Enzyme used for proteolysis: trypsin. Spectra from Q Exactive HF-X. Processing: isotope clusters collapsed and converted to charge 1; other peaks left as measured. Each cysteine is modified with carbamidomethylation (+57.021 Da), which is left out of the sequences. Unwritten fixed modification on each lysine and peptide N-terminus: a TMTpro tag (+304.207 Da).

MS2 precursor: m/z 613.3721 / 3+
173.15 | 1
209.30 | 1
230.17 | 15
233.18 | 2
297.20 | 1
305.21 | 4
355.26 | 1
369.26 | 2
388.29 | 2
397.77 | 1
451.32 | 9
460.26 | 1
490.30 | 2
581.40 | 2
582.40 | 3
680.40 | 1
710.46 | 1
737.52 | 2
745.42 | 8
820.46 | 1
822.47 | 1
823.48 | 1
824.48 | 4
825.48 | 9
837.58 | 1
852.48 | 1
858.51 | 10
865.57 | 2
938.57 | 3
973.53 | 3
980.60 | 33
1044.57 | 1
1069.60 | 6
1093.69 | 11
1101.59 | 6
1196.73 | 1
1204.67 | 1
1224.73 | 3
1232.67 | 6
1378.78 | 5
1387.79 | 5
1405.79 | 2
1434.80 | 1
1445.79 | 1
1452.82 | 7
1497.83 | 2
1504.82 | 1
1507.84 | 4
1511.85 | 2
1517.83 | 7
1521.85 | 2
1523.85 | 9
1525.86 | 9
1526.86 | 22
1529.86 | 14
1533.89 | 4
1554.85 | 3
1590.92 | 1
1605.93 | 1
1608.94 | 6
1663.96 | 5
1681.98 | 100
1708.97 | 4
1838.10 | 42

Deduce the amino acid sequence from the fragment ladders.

The precursor at m/z 613.3721 with charge 3+ has a neutral mass of 1837.094 Da.

y series read C-terminus first; origin at water plus a proton (19.018):
y1 451.32: +432.30 = K(+304.21)
y3 745.42: +294.10 = perhaps F + M(+15.99), or M + Y (order unknown)
y4 858.51: +113.09 = L/I
y5 973.53: +115.02 = D
y6 1044.57: +71.04 = A
y7 1101.59: +57.02 = G
Interval from the last y ion to the full peptide (MH+): 736.51 = K(+304.21) with the terminal +304.21

b series, N-terminal residue first, counted from a proton (1.007):
b1 737.52: +736.51 = K(+304.21) with the terminal +304.21
b? 865.57: +128.05 = perhaps Q, or A + G (order unknown)
b? 980.60: +115.03 = D
b? 1093.69: +113.09 = L/I
b? 1224.73: +131.04 = M
b? 1387.79: +163.06 = Y
From the end of the b ladder to the whole peptide (MH+, less water): 432.30 = K(+304.21)

The spectrum matches KGADIMYK, whose calculated mass is 1837.095 Da. Note that the steps do not separate L from I.

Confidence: firm, 99%
Marked peaks: 451.32 y_1+ +K, 745.42 y_3+ +MY, 858.51 y_4+ +I, 973.53 y_5+ +D, 1044.57 y_6+ +A, 1101.59 y_7+ +G, 737.52 b_1+ +K, 369.26 b_1++, 397.77 b_2++ +G, 865.57 b_3+ +A, 980.60 b_4+ +D, 1093.69 b_5+ +I, 1224.73 b_6+ +M, 1387.79 b_7+ +Y, 837.58 a_3+, 1196.73 a_6+, 1838.10 precursor+, 305.21 intact tag